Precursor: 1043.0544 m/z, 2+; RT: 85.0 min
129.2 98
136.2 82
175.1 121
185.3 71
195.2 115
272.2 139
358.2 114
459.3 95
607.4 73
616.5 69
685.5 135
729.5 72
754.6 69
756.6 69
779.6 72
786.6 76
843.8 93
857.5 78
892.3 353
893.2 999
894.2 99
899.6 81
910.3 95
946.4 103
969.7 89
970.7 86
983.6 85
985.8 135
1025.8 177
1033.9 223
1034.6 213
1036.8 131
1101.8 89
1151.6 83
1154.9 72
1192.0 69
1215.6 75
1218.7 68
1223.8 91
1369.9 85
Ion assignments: 616.5 y_5, 729.5 y_6 +L, 899.6 y_8 +AV, 1369.9 y_12, 685.5 y_12(2+), 946.4 y_17(2+), 195.2 b_2 +GH, 358.2 b_3 +Y, 459.3 b_4 +T, 892.3 b_17(2+), 129.2 y_1-18, 1223.8 y_11-17, 1033.9 prec-18(2+), 136.2 immonium Y
Plausible peptides: {"GHYTEGAELIDAVLDVVRK": "99%"}
Chemical formula: C92H149N25O30
Monoisotopic mass: 2084.0902 Da
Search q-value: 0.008
Measured neutral mass: 2084.094 Da
Stretches of unproven order: G1-H2, E5-A7, E8-D11, A12-V13, D15-V17, R18-K19

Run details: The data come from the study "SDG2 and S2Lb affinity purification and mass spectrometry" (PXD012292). The biological source of the sample is Arabidopsis thaliana. Protease used: trypsin. The mass spectrometer was Orbitrap Fusion. Fragment tolerance: 0.5 m/z.